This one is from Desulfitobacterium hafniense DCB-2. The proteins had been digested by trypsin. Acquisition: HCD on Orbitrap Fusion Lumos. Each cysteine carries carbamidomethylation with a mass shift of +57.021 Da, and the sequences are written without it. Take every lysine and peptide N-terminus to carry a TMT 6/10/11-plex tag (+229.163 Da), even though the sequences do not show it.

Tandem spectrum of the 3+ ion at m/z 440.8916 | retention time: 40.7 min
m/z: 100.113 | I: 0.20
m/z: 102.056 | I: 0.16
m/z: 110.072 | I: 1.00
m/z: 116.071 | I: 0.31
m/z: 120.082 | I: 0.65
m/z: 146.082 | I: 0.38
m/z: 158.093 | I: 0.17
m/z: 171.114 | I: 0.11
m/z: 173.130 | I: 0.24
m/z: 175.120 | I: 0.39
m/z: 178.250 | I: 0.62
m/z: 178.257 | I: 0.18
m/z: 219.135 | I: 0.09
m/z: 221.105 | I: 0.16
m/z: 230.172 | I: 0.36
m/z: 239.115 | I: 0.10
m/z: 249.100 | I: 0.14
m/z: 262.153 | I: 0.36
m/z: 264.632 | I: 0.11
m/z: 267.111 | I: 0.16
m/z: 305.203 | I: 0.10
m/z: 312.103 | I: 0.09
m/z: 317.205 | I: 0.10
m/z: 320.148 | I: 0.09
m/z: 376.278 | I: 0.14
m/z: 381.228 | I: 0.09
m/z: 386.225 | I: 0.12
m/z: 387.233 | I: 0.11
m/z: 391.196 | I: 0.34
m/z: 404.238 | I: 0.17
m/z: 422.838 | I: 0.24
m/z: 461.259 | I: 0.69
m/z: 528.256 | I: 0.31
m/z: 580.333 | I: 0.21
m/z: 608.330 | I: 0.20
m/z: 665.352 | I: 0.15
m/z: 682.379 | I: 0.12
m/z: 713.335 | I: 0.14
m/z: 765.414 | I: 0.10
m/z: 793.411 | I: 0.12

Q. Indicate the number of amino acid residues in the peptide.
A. The peptide has 10 residues.

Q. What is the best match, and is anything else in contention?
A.
* SSGFGQHESR | 99%

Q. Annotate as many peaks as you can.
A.
102.056  immonium E
110.072  immonium H
120.082  immonium F
158.093  y1-NH3
175.120  y1
230.172  tag ion
239.115  int(HE-CO)
249.100  int(HE-H2O)
262.153  y2
264.632  y4++
267.111  int(HE)
317.205  b1
320.148  y5-NH3++
386.225  b2-H2O
391.196  y3
404.238  b2
461.259  b3
528.256  y4
580.333  a4
608.330  b4
665.352  b5
713.335  y6
765.414  a6
793.411  b6

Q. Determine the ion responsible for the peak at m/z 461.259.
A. m/z 461.259 = b3; the first 3 residues (SSG), charge 1+.

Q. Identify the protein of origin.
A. Filaggrin-2 (FLG2, Q5D862, Homo sapiens), residues 528 to 537.